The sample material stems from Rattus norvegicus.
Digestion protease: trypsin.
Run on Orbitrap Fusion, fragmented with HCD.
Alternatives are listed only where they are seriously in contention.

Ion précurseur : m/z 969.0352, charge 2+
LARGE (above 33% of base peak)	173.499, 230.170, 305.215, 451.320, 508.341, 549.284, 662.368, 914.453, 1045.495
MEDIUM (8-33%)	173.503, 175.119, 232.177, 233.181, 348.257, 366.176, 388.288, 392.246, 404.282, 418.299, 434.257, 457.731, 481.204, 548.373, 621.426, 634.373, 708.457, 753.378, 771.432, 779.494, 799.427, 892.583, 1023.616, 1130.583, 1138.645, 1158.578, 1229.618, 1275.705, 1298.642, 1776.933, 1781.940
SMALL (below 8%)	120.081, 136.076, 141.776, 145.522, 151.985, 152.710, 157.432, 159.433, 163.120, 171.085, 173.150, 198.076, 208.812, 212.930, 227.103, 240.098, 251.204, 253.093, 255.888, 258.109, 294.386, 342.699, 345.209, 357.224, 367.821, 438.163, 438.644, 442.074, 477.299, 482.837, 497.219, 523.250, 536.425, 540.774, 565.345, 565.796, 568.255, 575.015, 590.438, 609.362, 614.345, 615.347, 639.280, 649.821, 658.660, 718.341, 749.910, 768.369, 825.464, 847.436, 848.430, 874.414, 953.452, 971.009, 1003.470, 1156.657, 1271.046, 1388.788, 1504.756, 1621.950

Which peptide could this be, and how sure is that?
{"[TMTpro]-EDLHDMLASLGK[TMTpro]": "99%"}

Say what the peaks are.
internal HD = 253.093, intact tag = 305.215, internal DLH = 366.176, b1 = 434.257, y1 = 451.320, internal DLHD = 481.204, internal LHDM = 497.219, y2 = 508.341, b6^2 = 523.250, b2 = 549.284, y3 = 621.426, a3 = 634.373, b9-H2O^2 = 649.821, b3 = 662.368, y4 = 708.457, a4 = 771.432, y5 = 779.494, b4 = 799.427, y6 = 892.583, b5 = 914.453, y7 = 1023.616, b6 = 1045.495, a7 = 1130.583, y8 = 1138.645, b7 = 1158.578, b8 = 1229.618, y9 = 1275.705, b9-H2O = 1298.642, y10 = 1388.788

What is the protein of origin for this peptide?
Myosin regulatory light chain 12B (Myl12b, P18666), residues 52 to 63 (shared; other genes: 2).

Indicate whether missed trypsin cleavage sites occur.
It has none.

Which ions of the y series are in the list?
y1, y2, y3, y4, y5, y6, y7, y8, y9 and y10.